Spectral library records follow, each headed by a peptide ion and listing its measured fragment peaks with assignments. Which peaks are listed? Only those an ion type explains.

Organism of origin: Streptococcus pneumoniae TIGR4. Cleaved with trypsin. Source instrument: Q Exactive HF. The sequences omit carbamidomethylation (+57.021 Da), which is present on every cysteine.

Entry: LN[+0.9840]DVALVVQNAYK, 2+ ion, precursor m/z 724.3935
mz: 136.076 i: 365 ion: immonium Y
mz: 147.113 i: 231 ion: y1
mz: 171.113 i: 243 ion: int VA
mz: 229.119 i: 299 ion: b2
mz: 231.059 i: 546 ion: int N[+0.9840]D
mz: 284.194 i: 482 ion: int VAL
mz: 330.128 i: 686 ion: int N[+0.9840]DV
mz: 344.144 i: 999 ion: b3
mz: 401.167 i: 642 ion: int N[+0.9840]DVA
mz: 495.258 i: 603 ion: y4
mz: 514.253 i: 440 ion: b5
mz: 606.289 i: 349 ion: y5-NH3
mz: 623.307 i: 326 ion: y5
mz: 722.379 i: 857 ion: y6
mz: 821.444 i: 396 ion: y7
mz: 934.530 i: 431 ion: y8
mz: 935.521 i: 372 ion: b9-H2O
mz: 1005.553 i: 732 ion: y9
Confidence in the match: 0.98